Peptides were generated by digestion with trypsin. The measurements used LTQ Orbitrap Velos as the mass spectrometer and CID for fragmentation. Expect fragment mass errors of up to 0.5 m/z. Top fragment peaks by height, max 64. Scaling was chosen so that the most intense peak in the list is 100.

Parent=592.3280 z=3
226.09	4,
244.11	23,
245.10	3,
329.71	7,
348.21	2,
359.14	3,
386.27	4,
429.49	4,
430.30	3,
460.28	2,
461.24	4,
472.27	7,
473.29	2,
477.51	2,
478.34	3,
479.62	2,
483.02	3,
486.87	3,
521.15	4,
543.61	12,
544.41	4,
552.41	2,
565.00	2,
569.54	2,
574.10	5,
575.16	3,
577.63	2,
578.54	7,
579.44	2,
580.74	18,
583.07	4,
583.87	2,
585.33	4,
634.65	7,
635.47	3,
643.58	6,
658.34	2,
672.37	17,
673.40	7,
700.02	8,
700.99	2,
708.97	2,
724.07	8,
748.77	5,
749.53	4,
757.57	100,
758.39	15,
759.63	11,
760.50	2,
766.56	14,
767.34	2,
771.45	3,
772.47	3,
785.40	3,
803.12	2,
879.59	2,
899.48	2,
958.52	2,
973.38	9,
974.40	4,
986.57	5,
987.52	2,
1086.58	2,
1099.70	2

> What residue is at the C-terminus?
It is lysine (K).

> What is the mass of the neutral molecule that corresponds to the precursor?
Neutral mass: 1773.962 Da; formula: (m/z − 1.00728) × 3.

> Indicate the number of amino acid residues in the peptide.
It has 16 residues.

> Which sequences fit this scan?
QEAPIHISNLSLIDPK
Estimated confidence: very strong
Other contenders: none

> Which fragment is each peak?
b14-H2O++ at 757.57, y2+ at 244.11, y6+ at 672.37, b14++ at 766.56, b9-NH3+ at 973.38, y13++ at 724.07, y4+ at 472.27, y6+ iso1 at 673.40, y9+ at 986.57, b9-NH3+ iso1 at 974.40, y5+ at 585.33, b7-NH3+ at 772.47, y3+ at 359.14, y7+ at 785.40, b7-H2O+ at 771.45, y9+ iso1 at 987.52, b13++ at 708.97, y8+ at 899.48, b6-H2O+ at 658.34, y10+ at 1099.70, y4+ iso1 at 473.29

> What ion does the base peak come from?
The m/z 757.57 peak is b14-H2O++, meaning the first 14 residues (QEAPIHISNLSLID), charge 2+ after loss of water.